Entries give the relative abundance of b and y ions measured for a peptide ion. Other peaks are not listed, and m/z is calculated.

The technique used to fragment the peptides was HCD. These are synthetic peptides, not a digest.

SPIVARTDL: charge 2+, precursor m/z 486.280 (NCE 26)
[
132.102 Th, 19 y1
185.092 Th, 30 b2
298.176 Th, 29 b3
394.237 Th, 6 y7²⁺
397.245 Th, 11 b4
420.732 Th, 6 b8²⁺
442.764 Th, 50 y8²⁺
504.278 Th, 7 y4
575.315 Th, 62 y5
674.383 Th, 100 y6
787.467 Th, 66 y7
840.457 Th, 7 b8
884.520 Th, 2 y8
]

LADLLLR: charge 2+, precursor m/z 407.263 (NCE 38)
[
175.119 Th, 100 y1
185.128 Th, 23 b2
288.203 Th, 24 y2
300.155 Th, 34 b3
401.287 Th, 24 y3
514.371 Th, 95 y4
629.398 Th, 92 y5
700.435 Th, 68 y6
]

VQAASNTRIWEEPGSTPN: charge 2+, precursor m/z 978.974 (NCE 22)
[
133.061 Th, 2 y1
228.134 Th, 10 b2
230.114 Th, 100 y2
299.171 Th, 7 b3
331.161 Th, 17 y3
370.208 Th, 3 b4
457.241 Th, 1 b5
571.283 Th, 1 b6
572.267 Th, 62 y6
628.823 Th, 1 b11²⁺
672.331 Th, 1 b7
693.344 Th, 4 b12²⁺
693.836 Th, 2 y12²⁺
701.310 Th, 10 y7
741.870 Th, 2 b13²⁺
770.381 Th, 4 b14²⁺
813.897 Th, 2 b15²⁺
828.432 Th, 5 b8
830.353 Th, 2 y8
864.421 Th, 7 b16²⁺
865.411 Th, 3 y16²⁺
912.947 Th, 1 b17²⁺
941.516 Th, 9 b9
1016.432 Th, 3 y9
1127.596 Th, 11 b10
1129.516 Th, 1 y10
1256.638 Th, 18 b11
1285.617 Th, 1 y11
1385.681 Th, 59 b12
1386.665 Th, 44 y12
1482.734 Th, 1 b13
1500.708 Th, 3 y13
1539.755 Th, 5 b14
1587.740 Th, 3 y14
1626.787 Th, 8 b15
1658.777 Th, 2 y15
1727.835 Th, 32 b16
1729.814 Th, 14 y16
]

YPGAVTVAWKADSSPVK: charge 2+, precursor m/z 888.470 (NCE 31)
[
147.113 Th, 15 y1
246.181 Th, 3 y2
261.123 Th, 15 b2
318.145 Th, 19 b3
343.234 Th, 39 y3
389.182 Th, 43 b4
430.266 Th, 10 y4
488.250 Th, 39 b5
517.298 Th, 36 y5
589.298 Th, 17 b6
594.325 Th, 3 y11²⁺
632.325 Th, 12 y6
644.848 Th, 7 y12²⁺
688.366 Th, 17 b7
694.383 Th, 9 y13²⁺
703.362 Th, 26 y7
729.901 Th, 8 y14²⁺
758.412 Th, 18 y15²⁺
759.404 Th, 11 b8
806.938 Th, 100 y16²⁺
815.417 Th, 6 b16²⁺
831.457 Th, 27 y8
945.483 Th, 7 b9
1017.536 Th, 44 y9
1073.578 Th, 3 b10
1088.573 Th, 70 y10
1144.615 Th, 2 b11
1187.642 Th, 31 y11
1259.642 Th, 13 b12
1288.690 Th, 70 y12
1346.674 Th, 2 b13
1387.758 Th, 30 y13
1433.706 Th, 6 b14
1458.795 Th, 4 y14
1515.817 Th, 19 y15
]

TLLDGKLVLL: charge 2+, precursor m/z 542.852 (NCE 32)
[
132.102 Th, 21 y1
215.139 Th, 100 b2
245.186 Th, 25 y2
328.223 Th, 6 b3
344.254 Th, 1 y3
371.229 Th, 1 b7²⁺
420.763 Th, 1 b8²⁺
435.787 Th, 2 y8²⁺
443.250 Th, 4 b4
457.338 Th, 1 y4
477.305 Th, 1 b9²⁺
500.271 Th, 1 b5
585.433 Th, 2 y5
628.366 Th, 6 b6
642.455 Th, 15 y6
741.451 Th, 19 b7
757.482 Th, 27 y7
840.519 Th, 24 b8
870.566 Th, 41 y8
953.603 Th, 5 b9
983.650 Th, 1 y9
]

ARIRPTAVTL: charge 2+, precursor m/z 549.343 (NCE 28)
[
132.102 Th, 23 y1
228.146 Th, 10 b2
233.150 Th, 100 y2
348.219 Th, 7 b6²⁺
383.738 Th, 17 b7²⁺
433.272 Th, 40 b8²⁺
483.796 Th, 46 b9²⁺
497.331 Th, 28 b4
601.356 Th, 23 y6
757.457 Th, 9 y7
870.541 Th, 37 y8
]

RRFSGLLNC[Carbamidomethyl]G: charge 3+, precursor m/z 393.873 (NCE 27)
[
236.070 Th, 12 y2
302.669 Th, 4 b5²⁺
350.113 Th, 1 y3
359.211 Th, 51 b6²⁺
415.753 Th, 58 b7²⁺
472.775 Th, 100 b8²⁺
552.790 Th, 3 b9²⁺
717.415 Th, 3 b6
830.500 Th, 2 b7
]

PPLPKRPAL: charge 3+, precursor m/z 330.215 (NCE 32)
[
132.102 Th, 18 y1
195.113 Th, 4 b2
300.192 Th, 5 y3
308.197 Th, 8 b3
341.224 Th, 26 y6²⁺
345.227 Th, 3 b6²⁺
397.766 Th, 2 y7²⁺
446.292 Th, 2 y8²⁺
456.293 Th, 13 y4
584.388 Th, 14 y5
681.441 Th, 100 y6
794.525 Th, 8 y7
]